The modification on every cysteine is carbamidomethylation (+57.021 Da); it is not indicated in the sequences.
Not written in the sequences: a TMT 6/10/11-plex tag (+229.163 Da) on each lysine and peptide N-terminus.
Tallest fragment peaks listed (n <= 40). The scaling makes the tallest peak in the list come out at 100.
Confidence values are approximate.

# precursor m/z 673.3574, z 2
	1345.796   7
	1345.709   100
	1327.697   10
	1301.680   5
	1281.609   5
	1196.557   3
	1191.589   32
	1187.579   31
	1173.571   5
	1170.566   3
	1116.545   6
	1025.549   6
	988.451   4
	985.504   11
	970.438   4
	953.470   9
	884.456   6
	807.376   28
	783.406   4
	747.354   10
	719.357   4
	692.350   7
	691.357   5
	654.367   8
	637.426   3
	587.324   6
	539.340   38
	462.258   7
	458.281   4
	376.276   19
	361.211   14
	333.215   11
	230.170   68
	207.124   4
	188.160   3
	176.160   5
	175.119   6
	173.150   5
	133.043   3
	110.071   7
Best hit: MTTEDYK
Est. probability: 0.99
Other contenders: n/a
Theoretical neutral mass: 1344.7001 Da; Error: +0.1 ppm; Explained intensity: 63%; Cleavages seen: 6 of 6; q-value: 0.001; Protein's organism: Homo sapiens; Neutral mass: 1344.700 Da
Explained peaks: 376.276 [y1] | 539.340 [y2] | 654.367 [y3] | 783.406 [y4] | 884.456 [y5] | 985.504 [y6] | 361.211 [b1] | 462.258 [b2] | 692.350 [b4] | 807.376 [b5] | 970.438 [b6] | 333.215 [a1] | 1345.709 [precursor] | 230.170 [intact tag]

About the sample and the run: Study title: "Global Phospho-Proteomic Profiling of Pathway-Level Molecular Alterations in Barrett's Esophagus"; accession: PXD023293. Sample organism: Homo sapiens. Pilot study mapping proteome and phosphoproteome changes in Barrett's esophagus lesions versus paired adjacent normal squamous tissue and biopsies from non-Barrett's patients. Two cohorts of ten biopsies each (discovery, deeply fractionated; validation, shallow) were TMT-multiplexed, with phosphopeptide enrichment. The sample: material: esophageal biopsy; multiplexed: Barrett's esophagus, paired adjacent normal and non-Barrett's control biopsies. Digestion protease: trypsin. Data acquired on Q Exactive HF-X. Where isotope peaks gave a fragment's charge, it was converted to its singly charged m/z.